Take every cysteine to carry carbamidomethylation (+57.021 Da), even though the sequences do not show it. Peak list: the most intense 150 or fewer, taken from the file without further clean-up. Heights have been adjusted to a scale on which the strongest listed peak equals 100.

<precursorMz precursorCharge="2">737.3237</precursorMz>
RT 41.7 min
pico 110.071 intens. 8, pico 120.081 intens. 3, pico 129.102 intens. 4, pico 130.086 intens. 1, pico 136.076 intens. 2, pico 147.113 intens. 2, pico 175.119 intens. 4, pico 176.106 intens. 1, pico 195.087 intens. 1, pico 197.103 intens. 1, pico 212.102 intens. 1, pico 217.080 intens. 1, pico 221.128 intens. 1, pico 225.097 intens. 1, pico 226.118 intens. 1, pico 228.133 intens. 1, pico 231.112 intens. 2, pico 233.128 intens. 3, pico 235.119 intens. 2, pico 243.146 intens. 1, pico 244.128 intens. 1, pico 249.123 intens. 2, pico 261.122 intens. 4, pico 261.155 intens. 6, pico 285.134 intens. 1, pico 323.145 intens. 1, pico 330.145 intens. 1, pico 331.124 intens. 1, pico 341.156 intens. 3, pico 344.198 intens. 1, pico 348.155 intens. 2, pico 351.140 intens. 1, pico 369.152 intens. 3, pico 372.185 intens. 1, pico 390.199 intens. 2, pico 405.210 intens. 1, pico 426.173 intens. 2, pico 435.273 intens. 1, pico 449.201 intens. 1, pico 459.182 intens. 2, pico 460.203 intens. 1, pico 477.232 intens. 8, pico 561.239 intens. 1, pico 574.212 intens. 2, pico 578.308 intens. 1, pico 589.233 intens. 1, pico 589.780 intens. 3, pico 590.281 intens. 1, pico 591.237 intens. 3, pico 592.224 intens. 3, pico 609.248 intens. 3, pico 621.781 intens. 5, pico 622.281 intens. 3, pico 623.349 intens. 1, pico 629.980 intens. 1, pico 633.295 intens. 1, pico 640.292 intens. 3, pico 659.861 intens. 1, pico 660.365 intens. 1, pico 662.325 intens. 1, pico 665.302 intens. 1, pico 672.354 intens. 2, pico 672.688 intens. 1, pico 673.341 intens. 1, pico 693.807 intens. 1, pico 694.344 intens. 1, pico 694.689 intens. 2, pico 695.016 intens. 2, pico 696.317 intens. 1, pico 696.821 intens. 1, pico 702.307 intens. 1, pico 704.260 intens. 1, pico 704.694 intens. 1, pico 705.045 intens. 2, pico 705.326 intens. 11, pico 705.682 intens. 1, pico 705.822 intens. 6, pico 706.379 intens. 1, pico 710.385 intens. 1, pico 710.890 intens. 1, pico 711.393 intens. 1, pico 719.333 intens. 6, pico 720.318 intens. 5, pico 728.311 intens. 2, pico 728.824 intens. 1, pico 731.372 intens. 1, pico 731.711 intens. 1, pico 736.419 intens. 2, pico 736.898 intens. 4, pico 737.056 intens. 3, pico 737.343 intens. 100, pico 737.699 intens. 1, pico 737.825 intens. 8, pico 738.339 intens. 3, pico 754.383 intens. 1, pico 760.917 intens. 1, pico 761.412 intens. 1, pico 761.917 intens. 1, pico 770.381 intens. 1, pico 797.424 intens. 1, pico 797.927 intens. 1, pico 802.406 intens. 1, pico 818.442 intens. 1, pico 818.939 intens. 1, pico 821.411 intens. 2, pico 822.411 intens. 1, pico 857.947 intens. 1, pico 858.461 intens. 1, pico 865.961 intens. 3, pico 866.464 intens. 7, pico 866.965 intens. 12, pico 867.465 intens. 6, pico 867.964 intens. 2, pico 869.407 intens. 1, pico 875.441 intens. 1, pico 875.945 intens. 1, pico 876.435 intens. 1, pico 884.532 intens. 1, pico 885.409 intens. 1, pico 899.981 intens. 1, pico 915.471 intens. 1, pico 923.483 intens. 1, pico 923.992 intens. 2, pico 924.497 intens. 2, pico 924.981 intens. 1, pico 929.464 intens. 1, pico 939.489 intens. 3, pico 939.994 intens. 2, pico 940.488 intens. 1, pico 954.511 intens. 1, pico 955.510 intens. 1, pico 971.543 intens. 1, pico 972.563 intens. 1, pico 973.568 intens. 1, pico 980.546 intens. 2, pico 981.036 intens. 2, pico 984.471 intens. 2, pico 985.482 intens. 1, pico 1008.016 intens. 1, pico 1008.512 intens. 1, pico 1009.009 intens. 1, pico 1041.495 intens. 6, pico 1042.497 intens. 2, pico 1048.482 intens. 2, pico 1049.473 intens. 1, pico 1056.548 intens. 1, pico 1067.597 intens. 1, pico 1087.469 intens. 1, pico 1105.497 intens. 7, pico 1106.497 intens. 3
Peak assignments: 175.119 is y1, 435.273 is y3, 623.349 is y5, 770.381 is y6, 885.409 is y7, 1048.482 is y8, 1105.497 is y9, 621.781 is y10(2+), 665.302 is y11(2+), 693.807 is y12(2+), 369.152 is b4, 426.173 is b5, 589.233 is b6, 704.260 is b7, 821.411 is y7-CH4SO, 984.471 is y8-CH4SO, 1041.495 is y9-CH4SO, 1087.469 is y9-H2O, 589.780 is y10-CH4SO(2+), 633.295 is y11-CH4SO(2+), 351.140 is b4-H2O, 341.156 is a4, 561.239 is a6, 705.326 is prec-CH4SO(2+), 728.311 is prec-H2O(2+), 110.071 is imm. H, 120.081 is imm. F, 136.076 is imm. Y, 590.281 is y10-CH4SO(2+) iso1, 622.281 is y10(2+) iso1, 705.822 is prec-CH4SO(2+) iso1, 822.411 is y7-CH4SO iso1, 985.482 is y8-CH4SO iso1, 1042.497 is y9-CH4SO iso1, 1106.497 is y9 iso1
Best hit: SGSHGYDM[+15.9949]STFIR 99%
Mods: oxidation on M8; Chemical formula: C62H92N18O22S; Error: -1.8 ppm; Share of listed intensity explained: 24%; Bond coverage: 10 of 12; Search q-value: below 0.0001; Measured neutral mass: 1472.633 Da

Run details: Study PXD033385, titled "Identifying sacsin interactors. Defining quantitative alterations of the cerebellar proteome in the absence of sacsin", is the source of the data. Species listed for the study: Homo sapiens and Mus musculus. Sample conditions: strain: C57BL/6; material: cerebellum; genotype: wild type; extract: whole tissue lysate (8 M urea); method: Orbitrap Exploris 480. Digestion enzyme: trypsin. Fragmentation mode: HCD.